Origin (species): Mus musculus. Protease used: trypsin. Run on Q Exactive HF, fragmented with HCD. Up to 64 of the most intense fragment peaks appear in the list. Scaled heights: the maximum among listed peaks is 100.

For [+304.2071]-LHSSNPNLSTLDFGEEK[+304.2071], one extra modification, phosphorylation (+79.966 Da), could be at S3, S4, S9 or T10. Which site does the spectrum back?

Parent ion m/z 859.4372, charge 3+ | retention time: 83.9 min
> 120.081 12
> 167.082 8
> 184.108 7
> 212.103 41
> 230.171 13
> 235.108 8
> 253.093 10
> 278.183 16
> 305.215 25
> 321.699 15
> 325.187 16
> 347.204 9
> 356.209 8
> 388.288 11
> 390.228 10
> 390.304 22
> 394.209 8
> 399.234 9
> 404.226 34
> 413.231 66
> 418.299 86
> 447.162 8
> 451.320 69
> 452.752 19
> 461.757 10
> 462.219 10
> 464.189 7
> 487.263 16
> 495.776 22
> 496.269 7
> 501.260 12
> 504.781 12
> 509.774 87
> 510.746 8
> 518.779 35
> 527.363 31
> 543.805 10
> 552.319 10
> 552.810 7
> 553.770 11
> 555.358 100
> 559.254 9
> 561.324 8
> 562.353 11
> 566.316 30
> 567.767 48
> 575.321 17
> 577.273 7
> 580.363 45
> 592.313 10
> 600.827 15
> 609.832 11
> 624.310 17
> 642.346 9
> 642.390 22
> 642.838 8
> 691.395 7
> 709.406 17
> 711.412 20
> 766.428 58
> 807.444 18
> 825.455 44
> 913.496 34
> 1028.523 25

For b3(2+) at 321.699 and b3 at 642.390, S4 gives a match and placement on S3 gives none. Judged by b5(2+) at 462.219, b7(2+) at 567.767 and b8(2+) at 624.310, the fit is to S4 and not to S9. The site that agrees with b5(2+) at 462.219, b7(2+) at 567.767 and b8(2+) at 624.310 is S4 and not T10. The answer is S4, corresponding to [+304.2071]-LHSS[+79.9663]NPNLSTLDFGEEK[+304.2071].

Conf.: 99%
Explained peaks: 120.081 -> immonium F, 184.108 -> internal NP-CO, 212.103 -> internal NP, 278.183 -> b2(2+), 305.215 -> whole tag, 321.699 -> b3(2+), 325.187 -> internal PNL, 356.209 -> b4-H3PO4(2+), 390.304 -> a1, 413.231 -> b5-H3PO4(2+), 418.299 -> b1, 451.320 -> y1, 461.757 -> b6-H3PO4(2+), 462.219 -> b5(2+), 510.746 -> b6(2+), 518.779 -> b7-H3PO4(2+), 527.363 -> a2, 555.358 -> b2, 559.254 -> b7-NH3(2+), 562.353 -> y2-H2O, 567.767 -> b7(2+), 575.321 -> b8-H3PO4(2+), 580.363 -> y2, 624.310 -> b8(2+), 642.390 -> b3, 691.395 -> y3-H2O, 709.406 -> y3, 711.412 -> b4-H3PO4, 766.428 -> y4, 825.455 -> b5-H3PO4, 913.496 -> y5, 1028.523 -> y6